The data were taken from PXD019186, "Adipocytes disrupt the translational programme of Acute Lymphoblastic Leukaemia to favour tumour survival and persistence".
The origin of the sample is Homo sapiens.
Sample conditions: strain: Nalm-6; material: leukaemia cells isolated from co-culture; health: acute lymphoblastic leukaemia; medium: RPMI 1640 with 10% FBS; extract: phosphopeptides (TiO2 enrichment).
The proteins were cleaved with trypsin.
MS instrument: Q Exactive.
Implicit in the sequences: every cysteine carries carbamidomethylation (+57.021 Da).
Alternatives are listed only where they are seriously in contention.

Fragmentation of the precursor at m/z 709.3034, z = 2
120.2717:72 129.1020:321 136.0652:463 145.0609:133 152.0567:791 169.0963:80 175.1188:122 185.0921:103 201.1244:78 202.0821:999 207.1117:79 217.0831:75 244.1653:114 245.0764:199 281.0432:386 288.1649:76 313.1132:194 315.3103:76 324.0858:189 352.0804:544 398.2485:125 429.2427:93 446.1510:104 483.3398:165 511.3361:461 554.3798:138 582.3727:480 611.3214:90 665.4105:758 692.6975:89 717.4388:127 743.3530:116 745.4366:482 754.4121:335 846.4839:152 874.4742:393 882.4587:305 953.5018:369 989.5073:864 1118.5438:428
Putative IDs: {"RGIAIAYEDEGS[Phospho]G": 0.99}
Mods: phosphorylation on S12 | Theoretical neutral mass: 1416.5922 Da | Intensity explained: 48% | Observed mass: 1416.592 Da | Residues whose order the peaks leave open: R1-A4, G11-G13
Ions assigned:
202.08 y3-H3PO4
989.51 b9
745.44 b7
582.37 b6
511.34 b5
1118.54 b10
874.47 b8
245.08 int(ED)
483.34 a5
846.48 a8
554.38 a6
145.06 y2-H3PO4
717.44 a7
398.25 b4
446.15 y5-H3PO4
217.08 int(ED-CO)